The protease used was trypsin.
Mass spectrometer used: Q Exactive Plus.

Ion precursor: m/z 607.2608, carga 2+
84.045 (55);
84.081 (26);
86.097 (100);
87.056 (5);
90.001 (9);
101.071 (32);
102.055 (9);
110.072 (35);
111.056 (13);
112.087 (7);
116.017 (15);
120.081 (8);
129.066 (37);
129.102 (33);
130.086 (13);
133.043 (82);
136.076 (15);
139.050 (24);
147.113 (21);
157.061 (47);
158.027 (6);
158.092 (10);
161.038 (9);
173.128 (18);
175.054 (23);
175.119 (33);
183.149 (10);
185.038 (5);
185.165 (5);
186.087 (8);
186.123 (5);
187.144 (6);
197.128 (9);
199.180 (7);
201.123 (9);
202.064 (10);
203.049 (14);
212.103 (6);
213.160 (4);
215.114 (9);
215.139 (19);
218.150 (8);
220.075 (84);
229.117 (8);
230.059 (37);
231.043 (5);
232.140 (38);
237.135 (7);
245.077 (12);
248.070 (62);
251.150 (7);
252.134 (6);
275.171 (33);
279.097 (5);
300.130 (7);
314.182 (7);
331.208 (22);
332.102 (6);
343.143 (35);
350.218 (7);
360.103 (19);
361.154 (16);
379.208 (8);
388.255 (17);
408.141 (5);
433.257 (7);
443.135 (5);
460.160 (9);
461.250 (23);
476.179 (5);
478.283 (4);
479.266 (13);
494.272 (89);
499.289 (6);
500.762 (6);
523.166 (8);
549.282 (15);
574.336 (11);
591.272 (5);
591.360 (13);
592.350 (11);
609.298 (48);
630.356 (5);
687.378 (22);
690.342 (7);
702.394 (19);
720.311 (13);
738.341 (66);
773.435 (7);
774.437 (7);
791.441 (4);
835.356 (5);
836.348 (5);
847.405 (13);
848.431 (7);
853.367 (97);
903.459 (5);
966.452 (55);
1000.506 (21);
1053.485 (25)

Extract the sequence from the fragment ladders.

A precursor at m/z 607.2608 with charge 2+ means a neutral mass of 1212.507 Da.

y ladder, read from the C-terminal end, beginning with water plus a proton (19.018):
y1 175.119: +156.101 = R
y2 232.140: +57.021 = G
y3 331.208: +99.068 = V
y4 494.272: +163.064 = Y
y5 609.298: +115.026 = D
y6 738.341: +129.043 = E
y7 853.367: +115.026 = D
y8 966.452: +113.085 = L/I
y9 1053.485: +87.033 = S
What remains between the final y ion and the whole peptide (MH+)? 160.03 = C(+57.02)

b series, reading in from the N-terminus, initial value a proton (1.007):
b2 248.070: +247.063 = maybe C(+57.02) + S; order not shown
b3 361.154: +113.084 = L/I
b4 476.179: +115.025 = D

Result: C(+57.02)SLDEDYVGR, 1212.508 Da (calculated). Telling L from I takes more than these masses.

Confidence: confident, 99%
Labelled peaks:
84.045,Imm-E-18
86.097,Imm-L/I
102.055,Imm-E
112.087,Imm-R-17
133.043,a1
136.076,Imm-Y
158.092,y1-17
173.128,int(SL-28)
175.119,y1
201.123,int(SL)
215.114,y2-17
220.075,a2
229.117,int(LD)
230.059,b2-18
232.140,y2
245.077,int(DE)
248.070,b2
279.097,int(DY)
314.182,y3-17
331.208,y3
343.143,b3-18
360.103,int(DED)
361.154,b3
408.141,int(EDY)
476.179,b4
494.272,y4
523.166,int(DEDY)
609.298,y5
738.341,y6
835.356,y7-18
836.348,y7-17
853.367,y7
966.452,y8
1053.485,y9